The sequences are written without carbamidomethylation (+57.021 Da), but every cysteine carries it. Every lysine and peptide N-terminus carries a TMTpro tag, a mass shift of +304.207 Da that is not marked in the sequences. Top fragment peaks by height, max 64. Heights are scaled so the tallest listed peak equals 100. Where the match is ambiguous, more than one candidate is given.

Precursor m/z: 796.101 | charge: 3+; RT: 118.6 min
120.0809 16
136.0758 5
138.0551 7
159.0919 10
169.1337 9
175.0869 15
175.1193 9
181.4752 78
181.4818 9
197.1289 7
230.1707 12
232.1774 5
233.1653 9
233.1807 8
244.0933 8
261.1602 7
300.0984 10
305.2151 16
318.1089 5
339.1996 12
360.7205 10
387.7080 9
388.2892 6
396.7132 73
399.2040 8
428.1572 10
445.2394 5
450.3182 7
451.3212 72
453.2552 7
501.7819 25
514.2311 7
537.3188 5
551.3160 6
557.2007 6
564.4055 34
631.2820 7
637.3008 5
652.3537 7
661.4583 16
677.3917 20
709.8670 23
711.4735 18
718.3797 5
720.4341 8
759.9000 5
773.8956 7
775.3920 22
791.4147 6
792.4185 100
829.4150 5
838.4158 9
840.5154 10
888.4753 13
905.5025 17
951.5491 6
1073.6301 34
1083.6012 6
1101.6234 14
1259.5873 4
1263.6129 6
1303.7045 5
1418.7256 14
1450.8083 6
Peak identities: b4 at 792.4185 | b4 2+ at 396.7132 | y1 at 451.3212 | a7 at 1073.6301 | y2 at 564.4055 | b6 2+ at 501.7819 | b9 2+ at 709.8670 | b4-NH3 at 775.3920 | b3 at 677.3917 | y3 at 711.4735 | b5 at 905.5025 | intact tag at 305.2151 | F immonium at 120.0809 | b7 at 1101.6234 | b9 at 1418.7256 | b5-NH3 at 888.4753 | b3 2+ at 339.1996 | W immonium at 159.0919 | y4 at 840.5154 | b11 2+ at 838.4158 | int(FL-CO) at 233.1653 | int(PV-CO) at 169.1337 | b4-H2O 2+ at 387.7080 | int(DQ) at 244.0933 | int(PVW(ox)) at 399.2040 | b10 2+ at 773.8956 | int(FL) at 261.1602 | b8 2+ at 652.3537 | int(PVW(ox)D) at 514.2311 | int(PV) at 197.1289 | b5 2+ at 453.2552 | b7 2+ at 551.3160 | y5-NH3 at 951.5491 | y6 at 1083.6012 | int(W(ox)D) at 318.1089 | b11-H2O 2+ at 829.4150 | b8 at 1303.7045
Best candidate: RTDDIPVW(ox)DQEFLK [good]
Modified residues: oxidation on W8
Backbone bonds with an ion: 11 of 13
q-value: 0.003
Neutral mass: 2385.281 Da

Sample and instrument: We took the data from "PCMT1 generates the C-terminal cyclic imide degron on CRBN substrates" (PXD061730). The study covers Homo sapiens and Mus musculus. Experimental condition: run type: fraction series; material: hippocampus; tmt channels: wild type and Crbn knockout mice (4 each); fraction: 7. The sample was digested using trypsin. Tandem mass spectra were obtained on Orbitrap Eclipse by means of HCD fragmentation.